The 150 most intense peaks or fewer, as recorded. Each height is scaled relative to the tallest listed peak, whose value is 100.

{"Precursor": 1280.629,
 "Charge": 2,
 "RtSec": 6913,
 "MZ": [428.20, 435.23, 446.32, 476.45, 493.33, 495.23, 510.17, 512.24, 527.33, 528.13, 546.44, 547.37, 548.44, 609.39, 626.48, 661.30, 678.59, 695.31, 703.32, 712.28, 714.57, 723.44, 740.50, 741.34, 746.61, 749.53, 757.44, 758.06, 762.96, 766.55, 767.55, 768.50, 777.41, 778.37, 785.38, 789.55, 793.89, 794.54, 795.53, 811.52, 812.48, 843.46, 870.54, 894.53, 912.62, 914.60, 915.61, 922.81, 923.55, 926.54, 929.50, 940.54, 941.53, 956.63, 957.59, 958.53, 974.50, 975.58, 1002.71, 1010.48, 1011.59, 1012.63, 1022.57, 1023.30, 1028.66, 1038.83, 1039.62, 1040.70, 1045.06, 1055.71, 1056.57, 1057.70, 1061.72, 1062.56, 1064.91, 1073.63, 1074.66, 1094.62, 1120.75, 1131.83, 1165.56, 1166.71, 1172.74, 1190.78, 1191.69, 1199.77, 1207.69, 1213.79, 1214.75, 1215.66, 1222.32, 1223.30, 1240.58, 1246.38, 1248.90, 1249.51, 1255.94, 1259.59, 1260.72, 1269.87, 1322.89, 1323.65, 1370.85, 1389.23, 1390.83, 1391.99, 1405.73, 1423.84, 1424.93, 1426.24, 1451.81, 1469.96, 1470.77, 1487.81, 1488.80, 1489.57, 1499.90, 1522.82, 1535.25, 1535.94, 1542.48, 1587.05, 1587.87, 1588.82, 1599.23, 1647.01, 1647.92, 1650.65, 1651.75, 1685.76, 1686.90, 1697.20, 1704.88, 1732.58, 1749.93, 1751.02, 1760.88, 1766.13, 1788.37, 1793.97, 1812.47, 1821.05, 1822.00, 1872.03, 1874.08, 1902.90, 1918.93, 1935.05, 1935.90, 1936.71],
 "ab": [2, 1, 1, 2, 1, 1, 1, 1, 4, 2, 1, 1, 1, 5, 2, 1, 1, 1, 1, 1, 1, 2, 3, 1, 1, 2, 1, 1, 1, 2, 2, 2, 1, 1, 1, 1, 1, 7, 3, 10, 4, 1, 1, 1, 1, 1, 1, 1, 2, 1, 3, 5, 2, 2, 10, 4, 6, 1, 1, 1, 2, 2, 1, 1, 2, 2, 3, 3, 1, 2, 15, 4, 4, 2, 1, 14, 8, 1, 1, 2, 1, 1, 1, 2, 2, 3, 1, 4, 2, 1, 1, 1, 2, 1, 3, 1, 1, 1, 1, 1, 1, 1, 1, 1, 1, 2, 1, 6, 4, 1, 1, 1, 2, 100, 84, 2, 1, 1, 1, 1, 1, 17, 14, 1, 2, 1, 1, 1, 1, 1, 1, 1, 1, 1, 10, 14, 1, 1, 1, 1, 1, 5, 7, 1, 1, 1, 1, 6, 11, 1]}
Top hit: (cam)-GNAQVVNAYVPLSEM(ox)FGYATSLR (45%); alternatively another sequence or form (55%)
Neutral mass: 2559.243 Da
Identified fragments: b4+ at 428.20 | b5+ at 527.33 | b6-NH3+ at 609.39 | b7-NH3+ at 723.44 | b7+ at 740.50 | b7+ M+1 at 741.34 | y7+ at 767.55 | b8-NH3+ at 794.54 | b8-NH3+ M+1 at 795.53 | b8+ at 811.52 | b8+ M+1 at 812.48 | b9-NH3+ at 957.59 | b9-NH3+ M+1 at 958.53 | b9+ at 974.50 | b9+ M+1 at 975.58 | b10-H2O+ at 1055.71 | b10-NH3+ at 1056.57 | b10-NH3+ M+1 at 1057.70 | y9+ at 1061.72 | y9+ M+1 at 1062.56 | b10+ at 1073.63 | b10+ M+1 at 1074.66 | y10+ at 1190.78 | y10+ M+1 at 1191.69 | y13+ at 1487.81 | y13+ M+1 at 1488.80 | y14+ at 1587.05 | y14+ M+1 at 1587.87 | y15+ at 1749.93 | y15+ M+1 at 1751.02 | y16+ at 1821.05 | y17+ at 1935.05

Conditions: Species: Staphylococcus aureus subsp. aureus str. Newman. Recorded for this sample: strain: Newman; material: cells; medium: chemically defined medium without methionine; treatment: methionine addition after methionine deprivation; dose: 10 mM methionine; time: 60 min after methionine addition; method: Orbitrap Elite, label-free. Digest: trypsin. Fragmentation by CID. Low-resolution MS/MS; allow 0.5 m/z on fragment masses.